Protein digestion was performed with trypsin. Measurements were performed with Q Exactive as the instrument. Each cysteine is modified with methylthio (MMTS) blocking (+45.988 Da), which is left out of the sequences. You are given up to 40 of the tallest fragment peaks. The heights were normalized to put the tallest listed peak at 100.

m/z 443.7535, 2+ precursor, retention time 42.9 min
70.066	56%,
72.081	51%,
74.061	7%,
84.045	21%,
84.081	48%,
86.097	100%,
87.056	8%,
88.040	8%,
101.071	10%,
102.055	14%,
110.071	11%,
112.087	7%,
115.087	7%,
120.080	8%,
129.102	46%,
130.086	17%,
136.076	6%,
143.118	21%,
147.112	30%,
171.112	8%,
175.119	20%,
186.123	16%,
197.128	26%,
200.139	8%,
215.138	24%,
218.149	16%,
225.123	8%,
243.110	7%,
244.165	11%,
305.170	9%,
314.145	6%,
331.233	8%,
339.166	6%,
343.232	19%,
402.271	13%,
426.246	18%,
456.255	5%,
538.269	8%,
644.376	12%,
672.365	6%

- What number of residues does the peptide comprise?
  Residues: 8.

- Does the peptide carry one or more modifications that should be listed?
  No.

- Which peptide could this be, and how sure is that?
  ELNQALAK - 0.99

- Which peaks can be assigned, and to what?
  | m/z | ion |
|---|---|
| 147.112 | y1 |
| 218.149 | y2 |
| 331.233 | y3 |
| 402.271 | y4 |
| 644.376 | y6 |
| 129.102 | y1-18 |
| 130.086 | y1-17 |
| 200.139 | y2-18 |
| 225.123 | b2-18 |
| 339.166 | b3-18 |
| 102.055 | a1 |
| 215.138 | a2 |
| 314.145 | int(NQA) |
| 84.045 | imm(E-18) |
| 84.081 | imm(K-17) |
| 86.097 | imm(L/I) |
| 87.056 | imm(N) |
| 101.071 | imm(Q) |

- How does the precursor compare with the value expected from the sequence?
  From the calculated m/z, 443.7533, an error of +0.5 ppm follows.

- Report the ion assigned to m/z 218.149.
  Peak at m/z 218.149, assigned y2: the last 2 residues (AK), charge 1+.

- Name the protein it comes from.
  Sister chromatid cohesion protein PDS5 (PDS5, Q04264), residues 358 to 365.